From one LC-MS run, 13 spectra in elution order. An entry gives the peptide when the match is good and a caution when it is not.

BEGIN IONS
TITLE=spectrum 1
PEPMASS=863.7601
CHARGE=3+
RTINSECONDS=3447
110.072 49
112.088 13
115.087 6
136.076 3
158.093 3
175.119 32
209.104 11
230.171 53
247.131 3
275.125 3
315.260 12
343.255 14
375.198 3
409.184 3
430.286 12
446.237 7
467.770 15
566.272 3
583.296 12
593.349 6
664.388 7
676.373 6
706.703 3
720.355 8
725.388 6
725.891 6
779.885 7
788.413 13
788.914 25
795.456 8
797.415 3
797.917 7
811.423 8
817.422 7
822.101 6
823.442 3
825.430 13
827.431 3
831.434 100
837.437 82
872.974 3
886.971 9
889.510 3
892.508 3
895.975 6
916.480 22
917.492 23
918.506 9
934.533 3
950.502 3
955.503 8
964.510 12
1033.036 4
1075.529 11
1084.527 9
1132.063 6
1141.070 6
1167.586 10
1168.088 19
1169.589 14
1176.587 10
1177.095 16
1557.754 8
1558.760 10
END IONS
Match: [TMT6plex]-LSYAGGRPPSYAGS[Phospho]PVHHAAER [near certain, 98%]
Matched intensity: 43% | Backbone bonds with an ion: 12 of 21
Interpreted peaks: 110.072 is imm(H), 112.088 is imm(R-NH3), 136.076 is imm(Y), 158.093 is y1-NH3, 175.119 is y1, 230.171 is tag ion, 315.260 is a1, 343.255 is b1, 375.198 is y3, 409.184 is int HAAE, 430.286 is b2, 446.237 is y4, 467.770 is b7 2+, 566.272 is y5-NH3, 583.296 is y5, 593.349 is b3, 664.388 is b4, 720.355 is y6, 725.388 is b12 2+, 725.891 is b12 2+ isotope, 788.413 is b14-H3PO4 2+, 788.914 is b14-H3PO4 2+ isotope, 916.480 is y8, 934.533 is b7, 1557.754 is y15-H3PO4, 1558.760 is y15-H3PO4 isotope

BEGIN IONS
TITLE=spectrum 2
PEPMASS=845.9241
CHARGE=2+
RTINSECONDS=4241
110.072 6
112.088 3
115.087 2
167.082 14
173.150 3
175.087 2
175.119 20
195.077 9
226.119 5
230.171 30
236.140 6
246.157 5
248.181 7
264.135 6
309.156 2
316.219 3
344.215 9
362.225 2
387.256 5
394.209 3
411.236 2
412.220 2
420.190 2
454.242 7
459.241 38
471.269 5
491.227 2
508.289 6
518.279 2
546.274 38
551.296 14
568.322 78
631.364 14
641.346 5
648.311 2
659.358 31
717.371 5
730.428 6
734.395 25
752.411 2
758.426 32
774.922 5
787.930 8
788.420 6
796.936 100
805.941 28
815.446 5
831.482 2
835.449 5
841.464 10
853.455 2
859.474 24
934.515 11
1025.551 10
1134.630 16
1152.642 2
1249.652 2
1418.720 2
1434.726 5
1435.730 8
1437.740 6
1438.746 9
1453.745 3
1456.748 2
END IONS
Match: [TMT6plex]-NDSIVTPS[Phospho]PPQAR [very likely, 95%]
Matched intensity: 75% | Backbone bonds with an ion: 10 of 12
Interpreted peaks: 112.088 is imm(R-NH3), 175.119 is y1, 226.119 is int PQ, 230.171 is tag ion, 246.157 is y2, 316.219 is a1, 344.215 is b1, 394.209 is int PPQA, 454.242 is y4-NH3, 459.241 is b2, 471.269 is y4, 518.279 is a3, 546.274 is b3, 551.296 is y5-NH3, 568.322 is y5, 631.364 is a4, 641.346 is b4-H2O, 659.358 is b4, 730.428 is a5, 734.395 is y7-H3PO4, 758.426 is b5, 796.936 is precursor-H3PO4 2+, 831.482 is a6, 835.449 is y8-H3PO4, 841.464 is b6-H2O, 859.474 is b6, 934.515 is y9-H3PO4, 1025.551 is b8-H3PO4, 1134.630 is y11-H3PO4, 1249.652 is y12-H3PO4

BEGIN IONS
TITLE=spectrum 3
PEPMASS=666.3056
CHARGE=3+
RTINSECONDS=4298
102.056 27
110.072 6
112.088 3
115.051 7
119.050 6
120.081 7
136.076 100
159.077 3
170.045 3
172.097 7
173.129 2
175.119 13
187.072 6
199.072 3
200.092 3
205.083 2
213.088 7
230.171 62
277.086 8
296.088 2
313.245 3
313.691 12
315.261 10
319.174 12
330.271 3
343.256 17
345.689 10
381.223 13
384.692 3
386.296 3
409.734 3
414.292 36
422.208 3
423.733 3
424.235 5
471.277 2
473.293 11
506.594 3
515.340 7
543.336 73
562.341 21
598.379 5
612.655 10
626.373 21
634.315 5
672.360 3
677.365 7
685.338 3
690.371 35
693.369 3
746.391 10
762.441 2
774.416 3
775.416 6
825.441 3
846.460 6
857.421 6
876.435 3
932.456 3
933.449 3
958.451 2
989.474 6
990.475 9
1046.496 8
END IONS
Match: [TMT6plex]-LAEM[Oxidation]YGGGES[Phospho]DK[TMT6plex]DA [very likely, 95%]
Matched intensity: 71% | Backbone bonds with an ion: 7 of 13
Interpreted peaks: 102.056 is imm(E), 115.051 is int GG, 136.076 is imm(Y), 187.072 is y2-H2O, 205.083 is y2, 230.171 is tag ion, 277.086 is int EM[Oxidation], 315.261 is a1, 343.256 is b1, 386.296 is a2, 414.292 is b2, 473.293 is int DK[TMT6plex], 515.340 is a3, 543.336 is b3, 562.341 is y3, 626.373 is b4-CH4SO, 672.360 is b4-H2O, 677.365 is y4, 690.371 is b4, 746.391 is y5-H3PO4, 846.460 is b6-CH4SO, 932.456 is y7-H3PO4, 989.474 is y8-H3PO4, 1046.496 is y9-H3PO4

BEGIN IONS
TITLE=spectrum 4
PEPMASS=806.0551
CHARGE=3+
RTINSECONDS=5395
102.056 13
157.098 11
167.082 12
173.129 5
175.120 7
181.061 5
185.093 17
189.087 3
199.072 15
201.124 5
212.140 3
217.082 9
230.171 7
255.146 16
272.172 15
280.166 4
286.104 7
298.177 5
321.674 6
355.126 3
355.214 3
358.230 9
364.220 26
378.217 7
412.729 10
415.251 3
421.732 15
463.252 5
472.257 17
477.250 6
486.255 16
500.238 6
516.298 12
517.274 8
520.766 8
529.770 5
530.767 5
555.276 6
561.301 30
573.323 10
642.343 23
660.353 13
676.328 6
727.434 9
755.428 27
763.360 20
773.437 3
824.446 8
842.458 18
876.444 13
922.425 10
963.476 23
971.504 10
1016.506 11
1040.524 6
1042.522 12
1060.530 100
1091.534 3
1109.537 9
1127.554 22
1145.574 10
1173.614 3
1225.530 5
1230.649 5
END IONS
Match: [TMT6plex]-QGTGSLS[Phospho]ESSIPSISDTSTPR [toss-up, 55%]; else [TMT6plex]-QGTGS[Phospho]LSESSIPSISDTSTPR [toss-up, 40%]
The fragments leave the site open.
Interpreted peaks, assuming the first: 102.056 is imm(E), 157.098 is int PS-CO, 167.082 is int PS-H2O, 173.129 is int SL-CO, 175.120 is y1, 185.093 is int PS, 189.087 is int TS, 199.072 is int ES-H2O, 201.124 is int SL, 217.082 is int ES, 230.171 is tag ion, 255.146 is y2-NH3, 272.172 is y2, 280.166 is int SIP-H2O, 298.177 is int SIP, 355.214 is y3-H2O, 358.230 is b1, 415.251 is b2, 500.238 is int PSISD, 516.298 is b3, 530.767 is y10 2+, 561.301 is y5, 573.323 is b4, 642.343 is b5-H2O, 660.353 is b5, 676.328 is y6, 755.428 is b6-H2O, 763.360 is y7, 773.437 is b6, 842.458 is b7-H3PO4, 876.444 is y8, 922.425 is y17 2+, 963.476 is y9, 971.504 is b8-H3PO4, 1042.522 is y10-H2O, 1060.530 is y10, 1145.574 is b10-H3PO4, 1173.614 is y11, 1225.530 is b10-H2O

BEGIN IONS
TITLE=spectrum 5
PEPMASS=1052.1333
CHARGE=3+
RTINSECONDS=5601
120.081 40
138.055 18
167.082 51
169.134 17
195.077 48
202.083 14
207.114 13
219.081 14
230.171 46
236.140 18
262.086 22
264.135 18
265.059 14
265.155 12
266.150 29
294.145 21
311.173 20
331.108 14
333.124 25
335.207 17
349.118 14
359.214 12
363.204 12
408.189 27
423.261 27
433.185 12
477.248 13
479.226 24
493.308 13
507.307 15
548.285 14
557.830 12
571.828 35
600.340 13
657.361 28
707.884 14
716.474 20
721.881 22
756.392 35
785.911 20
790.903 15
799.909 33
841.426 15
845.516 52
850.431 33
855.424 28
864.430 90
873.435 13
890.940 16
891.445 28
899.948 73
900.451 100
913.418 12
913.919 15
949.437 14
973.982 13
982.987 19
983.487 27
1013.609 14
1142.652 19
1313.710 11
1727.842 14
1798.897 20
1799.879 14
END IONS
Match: [TMT6plex]-EK[TMT6plex]EPAEGNES[Phospho]SEAPS[Phospho]PVNAM[Oxidation]NSFV [likely, 70%]; else [TMT6plex]-EK[TMT6plex]EPAEGNES[Phospho]SEAPSPVNAM[Oxidation]NS[Phospho]FV [long shot, 25%]
The fragments leave the site open.
Interpreted peaks, assuming the first: 120.081 is imm(F), 230.171 is tag ion, 265.155 is y2, 311.173 is int PVN, 331.108 is int M[Oxidation]NS-H2O, 333.124 is int NAM[Oxidation], 349.118 is int M[Oxidation]NS, 359.214 is b1, 423.261 is b3 2+, 507.307 is b5 2+, 571.828 is b6 2+, 600.340 is b7 2+, 657.361 is b8 2+, 716.474 is b2, 721.881 is b9 2+, 756.392 is b10-H3PO4 2+, 799.909 is b11-H3PO4 2+, 845.516 is b3, 864.430 is b12-H3PO4 2+, 899.948 is b13-H3PO4 2+, 900.451 is b13-H3PO4 2+ isotope, 913.418 is b12 2+, 913.919 is b12 2+ isotope, 1013.609 is b5, 1142.652 is b6, 1313.710 is b8, 1727.842 is b12-H3PO4, 1798.897 is b13-H3PO4

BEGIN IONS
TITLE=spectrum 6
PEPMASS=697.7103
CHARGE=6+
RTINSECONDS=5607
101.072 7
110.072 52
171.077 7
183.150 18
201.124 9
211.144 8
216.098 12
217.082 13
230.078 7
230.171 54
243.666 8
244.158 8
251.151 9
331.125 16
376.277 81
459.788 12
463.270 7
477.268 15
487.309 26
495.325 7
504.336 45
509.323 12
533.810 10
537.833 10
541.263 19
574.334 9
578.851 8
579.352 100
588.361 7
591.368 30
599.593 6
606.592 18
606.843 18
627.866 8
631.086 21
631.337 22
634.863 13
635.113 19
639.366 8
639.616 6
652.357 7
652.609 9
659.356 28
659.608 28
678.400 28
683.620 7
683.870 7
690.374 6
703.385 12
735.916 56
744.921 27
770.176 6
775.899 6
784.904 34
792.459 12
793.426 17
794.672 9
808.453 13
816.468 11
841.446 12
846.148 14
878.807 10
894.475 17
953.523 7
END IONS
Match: [TMT6plex]-ETTK[TMT6plex]VGT[Phospho]PTDIHSEK[TMT6plex]ELPITNDITDSSQK[TMT6plex] [very likely, 95%]; else [TMT6plex]-ETTK[TMT6plex]VGTPT[Phospho]DIHSEK[TMT6plex]ELPITNDITDSSQK[TMT6plex] [long shot, 5%]
The fragments leave the site open.
Matched intensity: 65% | Backbone bonds with an ion: 12 of 28
Interpreted peaks, assuming the first: 101.072 is imm(Q), 110.072 is imm(H), 183.150 is int LP-CO, 211.144 is int LP, 216.098 is int TN, 217.082 is int TD, 230.078 is int ND, 230.171 is tag ion, 244.158 is y2-NH3 2+, 251.151 is int IH, 331.125 is int TND, 376.277 is y1, 459.788 is b4 2+, 487.309 is y2-NH3, 504.336 is y2, 509.323 is b5 2+, 537.833 is b6 2+, 541.263 is int PITND, 579.352 is b7-H3PO4 2+, 591.368 is y3, 678.400 is y4, 703.385 is int SEK[TMT6plex]E, 735.916 is b10-H3PO4 2+, 775.899 is b10-H2O 2+, 784.904 is b10 2+, 792.459 is b11-H3PO4 2+, 793.426 is y5, 841.446 is b11 2+, 878.807 is b17 3+, 894.475 is y6

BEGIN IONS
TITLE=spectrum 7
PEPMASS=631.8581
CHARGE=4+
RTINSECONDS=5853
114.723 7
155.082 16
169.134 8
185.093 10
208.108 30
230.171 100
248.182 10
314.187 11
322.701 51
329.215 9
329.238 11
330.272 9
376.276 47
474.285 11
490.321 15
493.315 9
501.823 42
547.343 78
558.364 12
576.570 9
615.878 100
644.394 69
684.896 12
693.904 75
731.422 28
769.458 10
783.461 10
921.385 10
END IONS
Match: [TMT6plex]-VGASTK[TMT6plex]LDSS[Phospho]PVLSPGNK[TMT6plex] [very likely, 85%]; else [TMT6plex]-VGASTK[TMT6plex]LDS[Phospho]SPVLSPGNK[TMT6plex] [long shot, 15%]
The fragments leave the site open.
Matched intensity: 82% | Backbone bonds with an ion: 9 of 17
Interpreted peaks, assuming the first: 155.082 is int PG, 185.093 is int SP, 230.171 is tag ion, 314.187 is y4-NH3 2+, 322.701 is y4 2+, 329.238 is b1, 376.276 is y1, 490.321 is y2, 501.823 is b6 2+, 547.343 is y3, 558.364 is b7 2+, 615.878 is b8 2+, 644.394 is y4, 693.904 is b10-H3PO4 2+, 731.422 is y5

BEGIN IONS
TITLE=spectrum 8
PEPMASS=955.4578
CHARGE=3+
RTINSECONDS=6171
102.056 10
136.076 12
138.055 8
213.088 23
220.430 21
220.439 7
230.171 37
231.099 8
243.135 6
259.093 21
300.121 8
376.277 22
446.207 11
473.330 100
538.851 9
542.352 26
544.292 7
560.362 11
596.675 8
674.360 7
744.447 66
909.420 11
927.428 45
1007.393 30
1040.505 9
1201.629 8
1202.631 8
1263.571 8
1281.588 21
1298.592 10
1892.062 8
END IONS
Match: [TMT6plex]-SASSYSDIEEIAT[Phospho]PDSSAPSSPK[TMT6plex] [likely, 70%]; else [TMT6plex]-SASSYSDIEEIATPDS[Phospho]SAPSSPK[TMT6plex] [long shot, 10%]; else [TMT6plex]-SASSYSDIEEIATPDSS[Phospho]APSSPK[TMT6plex] [long shot, 10%]
The fragments leave the site open.
Interpreted peaks, assuming the first: 102.056 is imm(E), 136.076 is imm(Y), 213.088 is int PD, 230.171 is tag ion, 231.099 is int EE-CO, 243.135 is int IE, 259.093 is int EE, 300.121 is int PDS, 376.277 is y1, 473.330 is y2, 542.352 is y3-H2O, 544.292 is b4-H2O, 560.362 is y3, 744.447 is y5, 909.420 is b7-H2O, 927.428 is b7, 1040.505 is b8, 1201.629 is y10, 1202.631 is y10 isotope, 1298.592 is b10

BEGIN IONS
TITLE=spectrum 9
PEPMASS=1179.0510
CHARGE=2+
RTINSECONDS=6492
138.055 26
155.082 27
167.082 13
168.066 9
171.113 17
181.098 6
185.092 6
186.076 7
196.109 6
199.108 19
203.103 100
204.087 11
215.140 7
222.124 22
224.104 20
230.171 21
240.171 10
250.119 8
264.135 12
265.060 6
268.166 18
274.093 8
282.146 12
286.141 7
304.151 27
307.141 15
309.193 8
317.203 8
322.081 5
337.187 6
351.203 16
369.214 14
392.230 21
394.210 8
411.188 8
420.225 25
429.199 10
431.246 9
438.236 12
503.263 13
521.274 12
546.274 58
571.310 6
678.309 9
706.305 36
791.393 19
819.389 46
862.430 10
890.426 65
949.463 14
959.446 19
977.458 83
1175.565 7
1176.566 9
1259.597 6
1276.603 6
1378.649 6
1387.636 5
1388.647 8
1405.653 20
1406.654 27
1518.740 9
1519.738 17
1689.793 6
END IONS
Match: [TMT6plex]-SNDC[Carbamidomethyl]LASPTTELTS[Phospho]PGLTPS [very likely, 90%]; else [TMT6plex]-SNDC[Carbamidomethyl]LASPTTELT[Phospho]SPGLTPS [long shot, 5%]
The fragments leave the site open.
Matched intensity: 69% | Backbone bonds with an ion: 14 of 19
Interpreted peaks, assuming the first: 155.082 is int PG, 171.113 is int GL, 181.098 is int PT-H2O, 185.092 is y2-H2O, 199.108 is int PT, 203.103 is y2, 215.140 is int LT, 230.171 is tag ion, 265.060 is int S[Phospho]P, 268.166 is int PGL, 286.141 is y3-H2O, 304.151 is y3, 317.203 is b1, 322.081 is int S[Phospho]PG, 369.214 is int LASP, 429.199 is int PTTE, 431.246 is b2, 546.274 is b3, 571.310 is y6, 678.309 is a4, 706.305 is b4, 791.393 is a5, 819.389 is b5, 862.430 is a6, 890.426 is b6, 949.463 is a7, 959.446 is b7-H2O, 977.458 is b7, 1175.565 is b9, 1176.566 is b9 isotope, 1276.603 is b10, 1387.636 is b11-H2O, 1388.647 is b11-H2O isotope, 1405.653 is b11, 1406.654 is b11 isotope, 1518.740 is b12

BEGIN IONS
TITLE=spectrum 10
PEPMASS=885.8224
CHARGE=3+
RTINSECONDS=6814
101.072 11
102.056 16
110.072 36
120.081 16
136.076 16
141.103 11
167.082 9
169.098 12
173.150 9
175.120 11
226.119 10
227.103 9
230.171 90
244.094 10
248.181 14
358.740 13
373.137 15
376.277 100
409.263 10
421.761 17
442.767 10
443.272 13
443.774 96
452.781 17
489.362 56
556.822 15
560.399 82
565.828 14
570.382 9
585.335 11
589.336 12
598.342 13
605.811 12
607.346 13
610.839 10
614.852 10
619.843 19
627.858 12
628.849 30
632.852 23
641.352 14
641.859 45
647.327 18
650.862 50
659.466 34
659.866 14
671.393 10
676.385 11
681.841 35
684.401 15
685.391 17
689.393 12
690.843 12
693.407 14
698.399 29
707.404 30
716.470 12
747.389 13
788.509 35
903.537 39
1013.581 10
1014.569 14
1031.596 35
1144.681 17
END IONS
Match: [TMT6plex]-K[TMT6plex]ETS[Phospho]PETSLIQDEVALK[TMT6plex] [near certain, 98%]
Matched intensity: 61% | Backbone bonds with an ion: 11 of 16
Interpreted peaks: 101.072 is imm(Q), 102.056 is imm(E), 227.103 is int PE, 230.171 is tag ion, 244.094 is int QD, 358.740 is b2 2+, 373.137 is int QDE, 376.277 is y1, 409.263 is b3 2+, 443.774 is b4-H3PO4 2+, 489.362 is y2, 556.822 is b6-H3PO4 2+, 560.399 is y3, 605.811 is b6 2+, 607.346 is b7-H3PO4 2+, 641.352 is int PETSLI, 647.327 is b7-H2O 2+, 650.862 is b8-H3PO4 2+, 659.466 is y4, 690.843 is b8-H2O 2+, 707.404 is b9-H3PO4 2+, 716.470 is b2, 747.389 is b9-H2O 2+, 788.509 is y5, 903.537 is y6, 1013.581 is y7-H2O, 1014.569 is y7-NH3, 1031.596 is y7, 1144.681 is y8

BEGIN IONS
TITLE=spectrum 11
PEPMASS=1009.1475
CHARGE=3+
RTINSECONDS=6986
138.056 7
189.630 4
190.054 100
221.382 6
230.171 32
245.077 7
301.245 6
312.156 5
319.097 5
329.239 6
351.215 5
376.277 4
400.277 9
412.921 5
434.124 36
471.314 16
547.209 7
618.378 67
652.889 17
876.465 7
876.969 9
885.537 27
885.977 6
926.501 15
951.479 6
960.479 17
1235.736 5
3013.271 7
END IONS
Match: [Acetyl]-M[Oxidation]EDIDQSSLVSSSADS[Phospho]PPRPPPAFK[TMT6plex] [very likely, 90%]
Matched intensity: 73% | Backbone bonds with an ion: 7 of 24
Interpreted peaks: 190.054 is b1, 230.171 is tag ion, 245.077 is int ED, 319.097 is b2, 351.215 is int PPR, 376.277 is y1, 434.124 is b3, 547.209 is b4, 618.378 is y9 2+, 652.889 is y10-H3PO4 2+, 876.465 is y15-H3PO4 2+, 876.969 is y15-H3PO4 2+ isotope, 885.537 is y6

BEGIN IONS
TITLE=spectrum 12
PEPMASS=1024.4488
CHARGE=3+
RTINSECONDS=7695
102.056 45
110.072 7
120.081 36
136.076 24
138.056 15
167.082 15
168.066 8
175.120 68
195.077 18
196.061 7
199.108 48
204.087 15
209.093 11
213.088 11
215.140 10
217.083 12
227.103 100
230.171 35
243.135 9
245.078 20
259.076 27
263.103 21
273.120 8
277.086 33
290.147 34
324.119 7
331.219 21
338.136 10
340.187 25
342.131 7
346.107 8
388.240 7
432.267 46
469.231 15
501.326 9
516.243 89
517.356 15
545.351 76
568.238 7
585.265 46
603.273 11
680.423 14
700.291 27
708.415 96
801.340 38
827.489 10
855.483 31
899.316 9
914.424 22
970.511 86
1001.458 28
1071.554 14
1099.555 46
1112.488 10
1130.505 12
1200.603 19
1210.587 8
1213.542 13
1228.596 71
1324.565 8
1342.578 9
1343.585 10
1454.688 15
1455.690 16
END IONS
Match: [TMT6plex]-TTLYFDEEPELEM[Oxidation]ESLTDS[Phospho]PEDR [near certain, 99%]
Matched intensity: 88% | Backbone bonds with an ion: 13 of 22
Interpreted peaks: 102.056 is imm(E), 120.081 is imm(F), 136.076 is imm(Y), 175.120 is y1, 199.108 is int EP-CO, 209.093 is int EP-H2O, 215.140 is int TL, 217.083 is int ES, 227.103 is int EP, 230.171 is tag ion, 243.135 is int EL, 245.078 is int DE, 259.076 is int EM[Oxidation]-H2O, 263.103 is int FD, 273.120 is y2-NH3, 277.086 is int EM[Oxidation], 290.147 is y2, 324.119 is int PED-H2O, 331.219 is b1, 340.187 is int PEL, 342.131 is int PED, 432.267 is b2, 469.231 is int EPEL, 516.243 is y4, 517.356 is a3, 545.351 is b3, 585.265 is y5-H3PO4, 680.423 is a4, 700.291 is y6-H3PO4, 708.415 is b4, 801.340 is y7-H3PO4, 827.489 is a5, 855.483 is b5, 899.316 is y7, 914.424 is y8-H3PO4, 970.511 is b6, 1001.458 is y9-H3PO4, 1071.554 is a7, 1099.555 is b7, 1130.505 is y10-H3PO4, 1200.603 is a8, 1210.587 is b8-H2O, 1228.596 is b8, 1454.688 is b10, 1455.690 is b10 isotope

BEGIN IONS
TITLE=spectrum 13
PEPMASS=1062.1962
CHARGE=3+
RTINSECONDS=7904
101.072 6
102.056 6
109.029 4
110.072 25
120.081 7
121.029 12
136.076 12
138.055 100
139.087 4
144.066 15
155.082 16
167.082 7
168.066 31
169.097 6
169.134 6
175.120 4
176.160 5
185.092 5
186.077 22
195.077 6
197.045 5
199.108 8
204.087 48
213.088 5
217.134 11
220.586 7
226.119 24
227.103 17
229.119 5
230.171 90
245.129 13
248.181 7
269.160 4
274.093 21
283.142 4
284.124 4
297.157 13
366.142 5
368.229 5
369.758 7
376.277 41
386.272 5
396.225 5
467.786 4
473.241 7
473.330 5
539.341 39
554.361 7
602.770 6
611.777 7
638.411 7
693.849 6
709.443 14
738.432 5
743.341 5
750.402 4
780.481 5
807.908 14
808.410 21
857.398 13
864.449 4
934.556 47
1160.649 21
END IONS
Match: [TMT6plex]-RVSGGSGSSSS[Phospho]PFLDLT[Phospho]PEPGAAVYK[TMT6plex] [long shot, 20%]; else [TMT6plex]-RVSGGSGSSS[Phospho]S[Phospho]PFLDLTPEPGAAVYK[TMT6plex] [long shot, 10%]; else [TMT6plex]-RVSGGSGSS[Phospho]SS[Phospho]PFLDLTPEPGAAVYK[TMT6plex] [long shot, 5%]; else [TMT6plex]-RVS[Phospho]GGSGSSSS[Phospho]PFLDLTPEPGAAVYK[TMT6plex] [long shot, 5%]
The fragments leave the site open.
Interpreted peaks, assuming the first: 102.056 is imm(E), 120.081 is imm(F), 136.076 is imm(Y), 226.119 is int PGA, 230.171 is tag ion, 284.124 is int EPG, 297.157 is int PGAA, 376.277 is y1, 386.272 is b1, 396.225 is int PGAAV, 467.786 is y7 2+, 473.241 is int PFLD, 539.341 is y2, 554.361 is b3-H2O, 638.411 is y3, 709.443 is y4, 743.341 is b13-NH3 2+, 780.481 is y5, 857.398 is b15-NH3 2+, 934.556 is y7, 1160.649 is y9

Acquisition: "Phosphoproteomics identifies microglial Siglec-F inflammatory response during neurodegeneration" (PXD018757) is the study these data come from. This one is from Mus musculus. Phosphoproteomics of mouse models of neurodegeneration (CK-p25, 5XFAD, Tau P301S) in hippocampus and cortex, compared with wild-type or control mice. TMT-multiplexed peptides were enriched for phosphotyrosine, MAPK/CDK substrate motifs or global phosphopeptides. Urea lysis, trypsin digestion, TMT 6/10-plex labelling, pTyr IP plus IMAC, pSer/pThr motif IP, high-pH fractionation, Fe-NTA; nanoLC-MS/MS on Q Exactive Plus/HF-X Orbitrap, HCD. Conditions of this sample: method: TMT labelled, phosphopeptide enrichment, LC-MS/MS. The protease here was trypsin. Ions fragmented via HCD.